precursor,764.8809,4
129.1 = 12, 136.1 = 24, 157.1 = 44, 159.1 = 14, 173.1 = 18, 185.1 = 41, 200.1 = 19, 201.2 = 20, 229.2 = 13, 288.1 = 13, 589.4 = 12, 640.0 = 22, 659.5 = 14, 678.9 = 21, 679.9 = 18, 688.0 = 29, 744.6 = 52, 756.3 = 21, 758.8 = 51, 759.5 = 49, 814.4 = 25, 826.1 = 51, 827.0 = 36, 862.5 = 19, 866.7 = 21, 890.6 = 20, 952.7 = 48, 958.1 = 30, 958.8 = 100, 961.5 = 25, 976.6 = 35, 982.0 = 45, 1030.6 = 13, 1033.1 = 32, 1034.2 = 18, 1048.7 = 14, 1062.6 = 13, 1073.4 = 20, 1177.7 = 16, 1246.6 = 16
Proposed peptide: LAAFRPSAFTDTQYLQDTMNHVLSCVK
Conf.: 90%
Close rivals: none close
PTMs: none
Formula: C135H210N36O41S2
Mass error: +1.6 ppm
Matched intensity: 42%
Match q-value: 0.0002
From protein: Serine/threonine-protein kinase mTOR (Mtor, Q9JLN9)
Residues: 399-425
Order not shown by the fragments: A3-A8, D17-T18, M19-K27
Annotated peaks:
129.1 = 12 y1-H2O, 136.1 = 24 imm(Y), 157.1 = 44 a2, 159.1 = 14 n/a, 173.1 = 18 n/a, 185.1 = 41 b2, 200.1 = 19 n/a, 201.2 = 20 n/a, 229.2 = 13 y2-NH3, 288.1 = 13 n/a, 589.4 = 12 b11++, 640.0 = 22 b12++, 659.5 = 14 n/a, 678.9 = 21 n/a, 679.9 = 18 n/a, 688.0 = 29 y12++, 744.6 = 52 y13++, 756.3 = 21 n/a, 758.8 = 51 n/a, 759.5 = 49 n/a, 814.4 = 25 b8, 826.1 = 51 y14++, 827.0 = 36 n/a, 862.5 = 19 n/a, 866.7 = 21 n/a, 890.6 = 20 n/a, 952.7 = 48 n/a, 958.1 = 30 n/a, 958.8 = 100 n/a, 961.5 = 25 b9, 976.6 = 35 n/a, 982.0 = 45 y26+++, 1030.6 = 13 y9, 1033.1 = 32 n/a, 1034.2 = 18 n/a, 1048.7 = 14 y18++, 1062.6 = 13 b10, 1073.4 = 20 n/a, 1177.7 = 16 b11, 1246.6 = 16 y11

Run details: The origin of the sample is Mus musculus. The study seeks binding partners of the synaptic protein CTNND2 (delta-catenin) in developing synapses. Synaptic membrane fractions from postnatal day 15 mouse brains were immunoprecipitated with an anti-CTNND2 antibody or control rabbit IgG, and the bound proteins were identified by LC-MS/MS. Conditions of this sample: strain: Swiss; material: brain synaptic membrane fraction; time: postnatal day 15. Digested with trypsin. Spectra were acquired by HCD fragmentation; the instrument was Orbitrap Fusion. MS2 resolution: low (0.5 m/z tolerance).